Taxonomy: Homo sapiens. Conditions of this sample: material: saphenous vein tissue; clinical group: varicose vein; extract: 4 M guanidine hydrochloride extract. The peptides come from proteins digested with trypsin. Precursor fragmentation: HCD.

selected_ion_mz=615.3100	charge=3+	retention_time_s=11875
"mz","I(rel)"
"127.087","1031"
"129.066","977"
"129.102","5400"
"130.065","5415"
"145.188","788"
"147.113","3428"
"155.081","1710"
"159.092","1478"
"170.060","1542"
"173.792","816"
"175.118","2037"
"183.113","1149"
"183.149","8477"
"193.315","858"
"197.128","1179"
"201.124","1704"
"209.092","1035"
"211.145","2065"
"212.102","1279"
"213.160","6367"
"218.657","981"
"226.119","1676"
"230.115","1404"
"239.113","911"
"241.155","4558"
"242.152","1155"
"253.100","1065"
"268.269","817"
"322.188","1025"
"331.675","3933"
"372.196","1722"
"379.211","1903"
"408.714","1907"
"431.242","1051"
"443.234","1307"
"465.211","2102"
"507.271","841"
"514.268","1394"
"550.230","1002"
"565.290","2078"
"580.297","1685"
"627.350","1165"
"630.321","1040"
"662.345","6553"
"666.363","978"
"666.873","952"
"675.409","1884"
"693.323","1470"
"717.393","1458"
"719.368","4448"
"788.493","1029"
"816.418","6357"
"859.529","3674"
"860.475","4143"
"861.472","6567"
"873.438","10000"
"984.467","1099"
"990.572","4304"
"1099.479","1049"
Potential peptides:
- (carb)-TTQQIDLQGPGPWGFR (99%)
Modified residues: carbamylation on the N-terminus | Species: Homo sapiens | Neutral mass: 1842.908 Da | Stretches of unproven order: T1-Q8
Fragment assignments: y1 175.118, y2 322.188, y3 379.211, y4 565.290, y5 662.345, y5^2+ 331.675, y6 719.368, y7 816.418, y7^2+ 408.714, y8 873.438, y9-NH3 984.467, int GPG 212.102, immonium W 159.092